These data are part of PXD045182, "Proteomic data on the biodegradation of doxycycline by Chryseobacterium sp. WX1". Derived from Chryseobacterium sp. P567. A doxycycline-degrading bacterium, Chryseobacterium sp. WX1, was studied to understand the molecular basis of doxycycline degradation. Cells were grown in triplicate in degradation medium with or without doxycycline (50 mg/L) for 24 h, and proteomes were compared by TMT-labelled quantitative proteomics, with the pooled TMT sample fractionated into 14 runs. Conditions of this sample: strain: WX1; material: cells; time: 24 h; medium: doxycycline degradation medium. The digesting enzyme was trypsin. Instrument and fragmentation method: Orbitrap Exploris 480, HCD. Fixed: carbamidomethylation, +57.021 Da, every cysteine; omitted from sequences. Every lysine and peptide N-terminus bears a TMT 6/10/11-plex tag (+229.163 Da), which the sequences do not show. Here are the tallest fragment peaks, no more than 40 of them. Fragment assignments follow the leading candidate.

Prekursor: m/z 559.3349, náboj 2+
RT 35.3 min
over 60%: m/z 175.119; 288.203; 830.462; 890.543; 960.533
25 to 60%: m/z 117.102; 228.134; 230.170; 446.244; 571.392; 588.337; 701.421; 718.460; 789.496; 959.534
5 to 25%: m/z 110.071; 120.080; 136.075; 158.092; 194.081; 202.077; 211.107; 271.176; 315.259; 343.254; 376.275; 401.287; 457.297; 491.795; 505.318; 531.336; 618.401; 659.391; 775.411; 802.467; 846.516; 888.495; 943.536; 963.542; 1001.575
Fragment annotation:
158.092: y1-NH3
175.119: y1
230.170: tag ion
271.176: y2-NH3
288.203: y2
315.259: a1
343.254: b1
457.297: b2
588.337: b3
701.421: b4
775.411: y6
802.467: a5
830.462: b5
Interpretation: LNMLEIR (confident, 99%)
PTMs: only the fixed ones
Monoisotopic mass: 1116.6528 Da
Matched intensity: 42%
Residues whose order the peaks leave open: none